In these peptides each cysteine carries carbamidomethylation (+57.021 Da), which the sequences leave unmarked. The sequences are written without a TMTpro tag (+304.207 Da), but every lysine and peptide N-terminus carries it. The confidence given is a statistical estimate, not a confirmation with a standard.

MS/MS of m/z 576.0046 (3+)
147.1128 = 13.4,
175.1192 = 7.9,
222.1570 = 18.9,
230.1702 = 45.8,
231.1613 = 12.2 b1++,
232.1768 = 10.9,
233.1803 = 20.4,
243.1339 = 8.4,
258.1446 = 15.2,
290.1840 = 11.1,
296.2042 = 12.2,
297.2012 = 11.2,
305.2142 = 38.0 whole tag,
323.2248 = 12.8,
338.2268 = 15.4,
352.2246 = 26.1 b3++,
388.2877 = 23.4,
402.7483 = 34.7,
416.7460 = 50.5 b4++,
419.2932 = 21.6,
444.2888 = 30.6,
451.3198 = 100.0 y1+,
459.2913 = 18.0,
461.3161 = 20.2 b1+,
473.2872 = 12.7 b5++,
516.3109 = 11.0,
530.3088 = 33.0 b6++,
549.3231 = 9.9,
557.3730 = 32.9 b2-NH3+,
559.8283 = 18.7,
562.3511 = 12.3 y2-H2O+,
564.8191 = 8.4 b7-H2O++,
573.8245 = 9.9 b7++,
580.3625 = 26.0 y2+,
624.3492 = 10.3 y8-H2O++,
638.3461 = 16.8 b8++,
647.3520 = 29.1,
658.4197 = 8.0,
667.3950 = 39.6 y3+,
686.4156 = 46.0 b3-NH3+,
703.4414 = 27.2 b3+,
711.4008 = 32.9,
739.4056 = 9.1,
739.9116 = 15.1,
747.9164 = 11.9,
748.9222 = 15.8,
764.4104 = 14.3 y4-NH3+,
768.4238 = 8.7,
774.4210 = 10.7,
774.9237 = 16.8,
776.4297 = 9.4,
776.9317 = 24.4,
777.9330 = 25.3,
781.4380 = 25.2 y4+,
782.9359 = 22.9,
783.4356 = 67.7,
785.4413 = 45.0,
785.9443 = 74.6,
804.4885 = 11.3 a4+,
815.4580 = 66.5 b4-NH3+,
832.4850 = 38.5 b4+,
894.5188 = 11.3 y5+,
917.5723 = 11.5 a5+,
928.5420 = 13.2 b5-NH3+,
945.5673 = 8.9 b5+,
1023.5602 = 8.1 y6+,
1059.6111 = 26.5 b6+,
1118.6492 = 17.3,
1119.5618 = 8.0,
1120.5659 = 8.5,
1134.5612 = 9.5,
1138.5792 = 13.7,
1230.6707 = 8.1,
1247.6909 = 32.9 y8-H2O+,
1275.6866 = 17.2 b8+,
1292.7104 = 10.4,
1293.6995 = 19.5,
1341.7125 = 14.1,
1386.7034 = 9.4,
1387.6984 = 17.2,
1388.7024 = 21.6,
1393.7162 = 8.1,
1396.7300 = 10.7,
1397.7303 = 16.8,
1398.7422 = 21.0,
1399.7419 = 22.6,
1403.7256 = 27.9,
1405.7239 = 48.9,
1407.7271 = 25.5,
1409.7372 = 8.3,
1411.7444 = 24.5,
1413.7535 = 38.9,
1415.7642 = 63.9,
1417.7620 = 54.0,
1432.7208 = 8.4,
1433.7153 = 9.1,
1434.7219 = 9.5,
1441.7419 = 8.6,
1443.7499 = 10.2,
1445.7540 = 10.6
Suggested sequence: RLEELNSEK
Estimated confidence: 99%
Mods: only the fixed ones
Chemical formula: C62[13C]14H130N16[15N]4O24
Calculated monoisotopic mass: 1724.9918 Da
Precursor mass error: +0.1 ppm
Intensity explained: 37%
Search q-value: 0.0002
From protein: Glycogen debranching enzyme (Agl, A6HVA9)
Location: 377-385
Organism: Rattus norvegicus

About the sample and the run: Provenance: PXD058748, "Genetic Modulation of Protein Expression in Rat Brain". Sample source (organism): Rattus norvegicus. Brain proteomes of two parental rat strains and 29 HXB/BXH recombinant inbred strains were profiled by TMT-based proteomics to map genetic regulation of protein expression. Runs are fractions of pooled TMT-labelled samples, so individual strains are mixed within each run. The sample: material: whole brain. Protein digestion was performed with trypsin. Acquisition: HCD on Orbitrap Fusion.